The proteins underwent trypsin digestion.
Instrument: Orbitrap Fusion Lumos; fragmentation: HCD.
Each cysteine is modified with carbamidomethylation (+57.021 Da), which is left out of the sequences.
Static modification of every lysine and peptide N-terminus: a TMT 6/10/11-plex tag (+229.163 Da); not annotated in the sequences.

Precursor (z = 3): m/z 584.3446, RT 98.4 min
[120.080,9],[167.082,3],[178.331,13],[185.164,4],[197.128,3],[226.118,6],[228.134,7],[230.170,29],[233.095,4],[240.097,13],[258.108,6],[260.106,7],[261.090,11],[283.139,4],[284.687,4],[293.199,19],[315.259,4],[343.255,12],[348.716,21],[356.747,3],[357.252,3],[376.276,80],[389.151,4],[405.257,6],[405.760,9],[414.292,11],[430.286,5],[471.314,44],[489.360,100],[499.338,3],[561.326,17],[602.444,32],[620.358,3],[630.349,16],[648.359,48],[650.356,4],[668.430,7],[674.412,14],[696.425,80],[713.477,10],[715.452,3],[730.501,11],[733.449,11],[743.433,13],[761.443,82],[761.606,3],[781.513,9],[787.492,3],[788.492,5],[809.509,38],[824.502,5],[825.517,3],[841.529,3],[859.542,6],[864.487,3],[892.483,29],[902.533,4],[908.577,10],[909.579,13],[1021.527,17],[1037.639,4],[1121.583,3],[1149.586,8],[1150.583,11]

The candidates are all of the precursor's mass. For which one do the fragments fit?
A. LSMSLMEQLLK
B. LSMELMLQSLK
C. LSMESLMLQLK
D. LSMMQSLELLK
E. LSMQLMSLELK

A

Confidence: confident, 99%
Labelled peaks: y1+ (376.276), y2+ (489.360), y3+ (602.444), y4+ (730.501), y5+ (859.542), b1+ (343.255), b2+ (430.286), b3+ (561.326), b4+ (648.359), b5+ (761.443), b6+ (892.483), b7+ (1021.527), b8+ (1149.586), y4-NH3+ (713.477), y5-H2O+ (841.529), b4-H2O+ (630.349), b5-H2O+ (743.433), a1+ (315.259), a5+ (733.449), a6+ (864.487), a8+ (1121.583), int(ME-CO) (233.095), int(EQ-H2O) (240.097), int(EQ) (258.108), int(ME) (261.090), int(MEQ) (389.151), cleaved tag (230.170), b8+ isotope (1150.583)